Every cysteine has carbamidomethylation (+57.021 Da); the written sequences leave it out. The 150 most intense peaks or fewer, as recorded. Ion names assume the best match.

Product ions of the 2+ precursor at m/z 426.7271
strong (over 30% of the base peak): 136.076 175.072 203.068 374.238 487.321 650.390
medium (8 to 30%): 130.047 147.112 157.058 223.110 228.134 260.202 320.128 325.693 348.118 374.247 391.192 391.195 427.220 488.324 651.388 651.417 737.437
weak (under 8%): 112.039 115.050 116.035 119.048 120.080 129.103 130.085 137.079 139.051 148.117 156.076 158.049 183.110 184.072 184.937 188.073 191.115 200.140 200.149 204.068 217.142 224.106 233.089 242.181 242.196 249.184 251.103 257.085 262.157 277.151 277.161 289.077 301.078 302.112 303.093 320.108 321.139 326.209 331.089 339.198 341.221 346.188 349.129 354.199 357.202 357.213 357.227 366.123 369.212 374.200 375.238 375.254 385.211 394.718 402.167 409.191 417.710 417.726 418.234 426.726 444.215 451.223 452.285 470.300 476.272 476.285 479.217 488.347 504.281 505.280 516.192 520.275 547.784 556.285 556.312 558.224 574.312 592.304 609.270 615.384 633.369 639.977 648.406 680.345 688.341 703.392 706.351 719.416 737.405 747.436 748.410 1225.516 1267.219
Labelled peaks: 147.11 -> y1 +K; 260.20 -> y2 +L; 374.24 -> y3 +N; 487.32 -> y4 +I; 650.39 -> y5 +Y; 325.69 -> y5^2+; 737.41 -> y6 +S; 369.21 -> y6^2+; 203.07 -> b2 +DS; 366.12 -> b3 +Y; 479.22 -> b4 +I; 706.35 -> b6 +NL; 129.10 -> y1-H2O; 130.09 -> y1-NH3; 242.18 -> y2-H2O; 357.21 -> y3-NH3; 470.30 -> y4-NH3; 633.37 -> y5-NH3; 719.42 -> y6-H2O; 348.12 -> b3-H2O; 688.34 -> b6-H2O; 175.07 -> a2; 451.22 -> a4; 417.73 -> prec-H2O^2+; 426.73 -> prec^2+; 200.14 -> int IN-CO; 223.11 -> int SY-CO; 228.13 -> int IN; 233.09 -> int SY-H2O; 251.10 -> int SY; 277.15 -> int YI; 341.22 -> int INL; 391.20 -> int YIN; 504.28 -> int YINL; 136.08 -> imm. Y; 137.08 -> imm. Y isotope; 148.12 -> y1 isotope; 204.07 -> b2 isotope; 375.24 -> y3 isotope; 418.23 -> prec-H2O^2+ isotope; 488.32 -> y4 isotope; 651.39 -> y5 isotope
Sequences that fit:
- DSYINLK: 0.99
Mods: none
Molecular formula: C38H61N9O13
Monoisotopic mass: 851.4389 Da
Mass error: +0.9 ppm
Backbone bonds with an ion: 6 of 6
Precursor neutral mass: 851.440 Da
Residues whose order the peaks leave open: none

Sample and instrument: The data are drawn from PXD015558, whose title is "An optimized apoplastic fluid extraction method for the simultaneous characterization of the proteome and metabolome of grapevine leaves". Sample species: Vitis vinifera. The sample: material: leaf apoplastic fluid; extract: apoplastic proteins, methanol/ammonium acetate precipitated, in-gel trypsin digest. Enzyme used for proteolysis: trypsin. What were the spectra measured on? TripleTOF 6600.